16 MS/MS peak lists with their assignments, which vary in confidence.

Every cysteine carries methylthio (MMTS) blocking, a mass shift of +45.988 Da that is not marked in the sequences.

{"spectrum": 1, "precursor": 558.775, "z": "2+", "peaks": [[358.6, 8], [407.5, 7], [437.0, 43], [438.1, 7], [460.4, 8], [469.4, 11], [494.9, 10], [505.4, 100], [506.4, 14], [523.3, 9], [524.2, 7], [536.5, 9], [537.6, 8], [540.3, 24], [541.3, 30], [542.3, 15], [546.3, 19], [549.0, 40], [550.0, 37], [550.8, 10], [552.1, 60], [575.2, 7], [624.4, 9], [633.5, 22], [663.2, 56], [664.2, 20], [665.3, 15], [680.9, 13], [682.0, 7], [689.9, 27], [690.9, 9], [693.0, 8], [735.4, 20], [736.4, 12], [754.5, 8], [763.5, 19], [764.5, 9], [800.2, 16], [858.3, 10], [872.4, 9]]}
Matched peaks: nothing assigned
Proposed peptide: unknown

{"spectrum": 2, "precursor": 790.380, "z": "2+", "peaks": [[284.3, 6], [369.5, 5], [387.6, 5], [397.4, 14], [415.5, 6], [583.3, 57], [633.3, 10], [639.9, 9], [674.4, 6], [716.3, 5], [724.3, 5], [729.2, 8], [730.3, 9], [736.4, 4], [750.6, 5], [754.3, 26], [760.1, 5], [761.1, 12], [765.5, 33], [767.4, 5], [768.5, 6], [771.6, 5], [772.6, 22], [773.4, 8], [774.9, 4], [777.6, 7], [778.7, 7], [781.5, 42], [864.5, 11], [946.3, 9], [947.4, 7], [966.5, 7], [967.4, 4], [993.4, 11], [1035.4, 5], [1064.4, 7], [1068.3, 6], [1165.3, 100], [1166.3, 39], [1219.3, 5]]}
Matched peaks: 1068.3 [y11]; 1165.3 [y12]; 583.3 [y12++]; 639.9 [y13++]; 415.5 [b4]; 993.4 [y10-H2O]; 284.3 [b3-H2O]; 397.4 [b4-H2O]; 767.4 [b8-H2O]; 781.5 [p-H2O++]; 1166.3 [y12 isotope]
Proposed peptide: LTSLPGSENCGISGAK
Match confidence: about even, 60%

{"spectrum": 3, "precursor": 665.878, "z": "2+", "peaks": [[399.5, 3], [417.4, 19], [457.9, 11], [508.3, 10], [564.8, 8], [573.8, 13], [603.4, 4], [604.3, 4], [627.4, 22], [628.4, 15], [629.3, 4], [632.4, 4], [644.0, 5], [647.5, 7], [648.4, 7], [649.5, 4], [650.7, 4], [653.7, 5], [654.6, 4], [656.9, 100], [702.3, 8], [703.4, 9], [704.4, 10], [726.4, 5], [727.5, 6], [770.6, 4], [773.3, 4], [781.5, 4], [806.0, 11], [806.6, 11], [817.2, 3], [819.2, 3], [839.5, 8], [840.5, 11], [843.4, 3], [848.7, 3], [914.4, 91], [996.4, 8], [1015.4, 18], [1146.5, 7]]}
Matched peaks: 704.4 [y6]; 914.4 [y8]; 457.9 [y8++]; 1015.4 [y9]; 508.3 [y9++]; 1146.5 [y10]; 573.8 [y10++]; 417.4 [b4]; 627.4 [b6]; 564.8 [y10-H2O++]; 656.9 [p-H2O++]
Proposed peptide: ALMTPLPEFLAK
Match confidence: highly likely, 85%
Modified residues: none | Protein match: Annexin (BEMITA_LOCUS1786, A0A9P0A1R5) | Position in protein: 279-290

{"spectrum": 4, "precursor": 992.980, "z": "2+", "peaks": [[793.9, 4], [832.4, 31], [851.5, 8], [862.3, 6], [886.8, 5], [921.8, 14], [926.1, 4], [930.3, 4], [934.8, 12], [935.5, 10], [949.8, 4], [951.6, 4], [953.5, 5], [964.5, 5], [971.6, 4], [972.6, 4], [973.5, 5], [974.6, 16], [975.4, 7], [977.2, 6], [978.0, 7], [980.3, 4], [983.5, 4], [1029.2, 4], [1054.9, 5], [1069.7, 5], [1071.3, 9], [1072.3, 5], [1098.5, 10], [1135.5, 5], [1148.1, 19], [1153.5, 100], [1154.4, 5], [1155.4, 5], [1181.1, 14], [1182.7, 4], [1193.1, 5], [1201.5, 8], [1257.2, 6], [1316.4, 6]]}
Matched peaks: 1153.5 [y10]; 921.8 [y15++]; 832.4 [b6]; 1135.5 [y10-H2O]; 1154.4 [y10 isotope]
Proposed peptide: [Acetyl]-TTYFNYPPAELQEELK
Match confidence: about even, 40%

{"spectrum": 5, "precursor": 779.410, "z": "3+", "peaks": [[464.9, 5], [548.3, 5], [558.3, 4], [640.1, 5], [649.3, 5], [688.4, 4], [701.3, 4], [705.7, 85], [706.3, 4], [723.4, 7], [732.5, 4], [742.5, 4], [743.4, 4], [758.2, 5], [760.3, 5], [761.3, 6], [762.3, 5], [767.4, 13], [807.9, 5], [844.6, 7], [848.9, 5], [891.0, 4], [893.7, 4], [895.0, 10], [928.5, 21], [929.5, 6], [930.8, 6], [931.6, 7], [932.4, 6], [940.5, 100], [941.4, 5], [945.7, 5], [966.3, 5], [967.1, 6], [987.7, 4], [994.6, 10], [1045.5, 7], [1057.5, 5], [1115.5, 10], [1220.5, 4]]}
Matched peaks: nothing assigned
Proposed peptide: no reliable match

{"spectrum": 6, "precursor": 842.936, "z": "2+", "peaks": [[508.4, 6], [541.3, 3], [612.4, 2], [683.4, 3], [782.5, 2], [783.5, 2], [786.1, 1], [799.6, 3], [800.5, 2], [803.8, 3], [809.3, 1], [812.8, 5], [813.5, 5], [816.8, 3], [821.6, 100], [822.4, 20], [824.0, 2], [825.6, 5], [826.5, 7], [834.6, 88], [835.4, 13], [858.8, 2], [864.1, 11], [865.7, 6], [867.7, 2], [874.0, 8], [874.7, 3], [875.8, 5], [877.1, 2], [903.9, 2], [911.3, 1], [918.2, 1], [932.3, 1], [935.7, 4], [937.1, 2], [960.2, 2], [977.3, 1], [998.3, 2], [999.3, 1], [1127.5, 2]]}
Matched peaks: nothing assigned
Proposed peptide: unassigned

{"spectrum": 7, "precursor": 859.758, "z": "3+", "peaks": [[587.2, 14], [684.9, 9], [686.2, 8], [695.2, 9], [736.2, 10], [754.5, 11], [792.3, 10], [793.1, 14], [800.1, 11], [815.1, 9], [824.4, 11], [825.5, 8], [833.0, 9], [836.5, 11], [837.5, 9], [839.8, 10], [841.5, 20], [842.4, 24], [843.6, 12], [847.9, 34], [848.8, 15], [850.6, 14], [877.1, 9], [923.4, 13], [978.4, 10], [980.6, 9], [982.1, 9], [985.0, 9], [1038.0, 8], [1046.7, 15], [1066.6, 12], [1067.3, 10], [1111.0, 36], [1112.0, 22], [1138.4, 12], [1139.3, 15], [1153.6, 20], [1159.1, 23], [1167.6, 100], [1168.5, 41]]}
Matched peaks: 923.4 [y8]; 1138.4 [y10]; 736.2 [b6]; 978.4 [b8]; 684.9 [b11++]; 982.1 [b17++]; 1046.7 [b18++]; 1111.0 [b19++]; 1167.6 [b20++]
Proposed peptide: LREYSSELYNLASQGNHEEIPK
Match confidence: highly likely, 90%
Modified residues: none

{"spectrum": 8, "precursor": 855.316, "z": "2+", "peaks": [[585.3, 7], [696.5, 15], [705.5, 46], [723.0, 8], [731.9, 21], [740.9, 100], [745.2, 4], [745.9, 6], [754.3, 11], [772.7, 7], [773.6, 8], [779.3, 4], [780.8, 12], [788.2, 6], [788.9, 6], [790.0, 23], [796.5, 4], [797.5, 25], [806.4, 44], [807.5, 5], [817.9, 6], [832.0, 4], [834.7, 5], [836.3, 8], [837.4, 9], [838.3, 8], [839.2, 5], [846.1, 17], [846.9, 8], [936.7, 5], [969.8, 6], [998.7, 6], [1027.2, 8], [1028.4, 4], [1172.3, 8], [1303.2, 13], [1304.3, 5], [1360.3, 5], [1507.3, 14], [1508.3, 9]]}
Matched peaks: nothing assigned
Proposed peptide: unidentified

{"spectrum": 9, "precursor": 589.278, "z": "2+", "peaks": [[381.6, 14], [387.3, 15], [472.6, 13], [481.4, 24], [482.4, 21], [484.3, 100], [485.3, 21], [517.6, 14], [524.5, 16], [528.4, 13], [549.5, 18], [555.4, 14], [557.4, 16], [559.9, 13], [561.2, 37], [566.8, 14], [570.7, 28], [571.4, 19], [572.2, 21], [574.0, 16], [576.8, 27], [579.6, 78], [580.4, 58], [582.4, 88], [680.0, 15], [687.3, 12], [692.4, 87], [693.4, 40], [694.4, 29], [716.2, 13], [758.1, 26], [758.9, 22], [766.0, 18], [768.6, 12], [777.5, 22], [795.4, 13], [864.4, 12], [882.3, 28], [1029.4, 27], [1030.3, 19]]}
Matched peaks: nothing assigned
Proposed peptide: unidentified

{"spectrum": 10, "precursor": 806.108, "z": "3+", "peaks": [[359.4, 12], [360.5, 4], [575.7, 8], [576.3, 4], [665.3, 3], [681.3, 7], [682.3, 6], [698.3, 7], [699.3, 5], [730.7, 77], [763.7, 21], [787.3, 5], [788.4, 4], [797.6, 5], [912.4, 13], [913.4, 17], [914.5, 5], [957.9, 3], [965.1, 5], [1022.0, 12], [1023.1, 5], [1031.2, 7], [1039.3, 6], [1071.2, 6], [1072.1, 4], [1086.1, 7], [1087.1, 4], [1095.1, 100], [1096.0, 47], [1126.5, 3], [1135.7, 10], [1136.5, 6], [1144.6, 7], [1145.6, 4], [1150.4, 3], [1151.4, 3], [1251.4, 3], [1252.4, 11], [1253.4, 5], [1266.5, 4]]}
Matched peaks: 1150.4 [y9]; 965.1 [y16++]; 1095.1 [y18++]; 730.7 [y18+++]; 1144.6 [y19++]; 763.7 [y19+++]; 1266.5 [b11]; 1022.0 [b17++]; 1071.2 [b18++]; 1086.1 [y18-H2O++]; 1135.7 [b19++ or y19-H2O++]; 1151.4 [y9 isotope]
Proposed peptide: KVPYPVDRPVDRPYPVYVEK
Match confidence: highly likely, 90%
Modified residues: none | Protein match: Uncharacterized protein (BEMITA_LOCUS8329, A0A9P0G450) | Position in protein: 291-310

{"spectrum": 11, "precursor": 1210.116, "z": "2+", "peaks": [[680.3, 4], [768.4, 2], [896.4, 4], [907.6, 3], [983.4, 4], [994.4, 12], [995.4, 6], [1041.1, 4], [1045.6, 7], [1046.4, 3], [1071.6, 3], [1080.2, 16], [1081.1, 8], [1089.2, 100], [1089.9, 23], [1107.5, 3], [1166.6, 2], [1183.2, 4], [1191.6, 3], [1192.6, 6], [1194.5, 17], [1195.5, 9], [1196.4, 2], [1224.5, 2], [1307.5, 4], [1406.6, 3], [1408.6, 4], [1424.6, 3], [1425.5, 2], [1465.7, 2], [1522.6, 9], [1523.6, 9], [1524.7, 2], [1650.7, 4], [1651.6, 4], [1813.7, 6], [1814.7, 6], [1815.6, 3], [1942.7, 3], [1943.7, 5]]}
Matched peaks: nothing assigned
Proposed peptide: no reliable match

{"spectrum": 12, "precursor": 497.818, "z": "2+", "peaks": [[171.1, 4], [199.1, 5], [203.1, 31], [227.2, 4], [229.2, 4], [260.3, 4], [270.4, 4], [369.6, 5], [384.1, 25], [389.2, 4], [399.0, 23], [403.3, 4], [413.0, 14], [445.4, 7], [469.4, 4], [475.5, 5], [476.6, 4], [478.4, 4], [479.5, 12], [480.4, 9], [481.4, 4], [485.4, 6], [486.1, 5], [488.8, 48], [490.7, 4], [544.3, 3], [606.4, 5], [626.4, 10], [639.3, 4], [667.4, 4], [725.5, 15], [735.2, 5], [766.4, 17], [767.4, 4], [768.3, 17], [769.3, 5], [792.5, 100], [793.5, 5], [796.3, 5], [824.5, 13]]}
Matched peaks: nothing assigned
Proposed peptide: unidentified

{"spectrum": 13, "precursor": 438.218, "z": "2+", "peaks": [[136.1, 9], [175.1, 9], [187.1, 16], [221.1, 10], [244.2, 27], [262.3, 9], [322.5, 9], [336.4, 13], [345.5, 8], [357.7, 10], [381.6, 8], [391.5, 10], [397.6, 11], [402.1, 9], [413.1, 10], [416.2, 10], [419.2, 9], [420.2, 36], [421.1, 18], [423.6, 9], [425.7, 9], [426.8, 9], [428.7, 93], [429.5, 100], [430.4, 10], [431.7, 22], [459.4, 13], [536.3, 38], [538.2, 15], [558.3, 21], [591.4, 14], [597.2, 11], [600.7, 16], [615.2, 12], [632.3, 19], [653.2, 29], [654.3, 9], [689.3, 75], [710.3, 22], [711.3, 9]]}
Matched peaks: 244.2 [y2]; 558.3 [y5]; 689.3 [y6]; 187.1 [b2]; 632.3 [b6]; 615.2 [b6-NH3]; 429.5 [p-H2O++]
Proposed peptide: GEMNSLPK
Match confidence: more likely than not, 75%

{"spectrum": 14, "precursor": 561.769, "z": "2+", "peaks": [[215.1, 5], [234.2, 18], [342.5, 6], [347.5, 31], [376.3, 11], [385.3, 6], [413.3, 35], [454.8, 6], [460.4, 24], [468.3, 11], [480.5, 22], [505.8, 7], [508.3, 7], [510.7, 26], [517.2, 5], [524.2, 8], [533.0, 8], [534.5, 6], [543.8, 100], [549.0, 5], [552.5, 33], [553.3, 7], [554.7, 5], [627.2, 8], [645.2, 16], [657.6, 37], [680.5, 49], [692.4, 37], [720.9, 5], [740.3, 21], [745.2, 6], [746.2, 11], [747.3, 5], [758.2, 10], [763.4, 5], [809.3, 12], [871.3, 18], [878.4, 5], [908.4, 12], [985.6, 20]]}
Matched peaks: 234.2 [y2]; 347.5 [y3]; 460.4 [y4]; 692.4 [y6]; 763.4 [y7]; 878.4 [y8]; 413.3 [b4-H2O]; 645.2 [b6-H2O]; 758.2 [b7-H2O]; 871.3 [b8-H2O]; 552.5 [p-H2O++]
Proposed peptide: EDDAMTLLSK
Match confidence: highly likely, 95%
Modified residues: none | Protein match: 5'-deoxynucleotidase HDDC2 (BEMITA_LOCUS8248, A0A9P0ADT9) | Position in protein: 100-109

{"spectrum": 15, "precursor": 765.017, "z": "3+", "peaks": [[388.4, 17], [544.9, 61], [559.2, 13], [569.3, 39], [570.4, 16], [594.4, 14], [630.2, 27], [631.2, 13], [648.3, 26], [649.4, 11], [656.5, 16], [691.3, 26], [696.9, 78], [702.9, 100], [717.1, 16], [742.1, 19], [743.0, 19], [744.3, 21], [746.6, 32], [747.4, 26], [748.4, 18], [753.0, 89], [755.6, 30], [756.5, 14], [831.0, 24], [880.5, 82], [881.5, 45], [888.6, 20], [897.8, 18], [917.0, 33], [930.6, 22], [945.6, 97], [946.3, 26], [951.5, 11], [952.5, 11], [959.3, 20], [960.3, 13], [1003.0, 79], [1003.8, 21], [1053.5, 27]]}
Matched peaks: nothing assigned
Proposed peptide: unassigned

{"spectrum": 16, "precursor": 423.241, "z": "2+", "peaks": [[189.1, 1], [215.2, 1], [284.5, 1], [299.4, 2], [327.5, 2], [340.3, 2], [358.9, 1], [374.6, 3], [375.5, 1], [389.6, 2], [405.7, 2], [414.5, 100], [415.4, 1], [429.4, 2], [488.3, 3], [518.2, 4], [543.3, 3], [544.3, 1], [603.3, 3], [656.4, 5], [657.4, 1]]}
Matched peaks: nothing assigned
Proposed peptide: not identified

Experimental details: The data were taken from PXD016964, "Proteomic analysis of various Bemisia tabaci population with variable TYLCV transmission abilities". Sample: Bemisia tabaci. The sample: material: whole adult insects; medium: cotton seedlings. Proteolysis: trypsin. The experiment used LTQ Orbitrap Velos as its mass spectrometer. Fragment masses are of low resolution, good to about 0.5 m/z.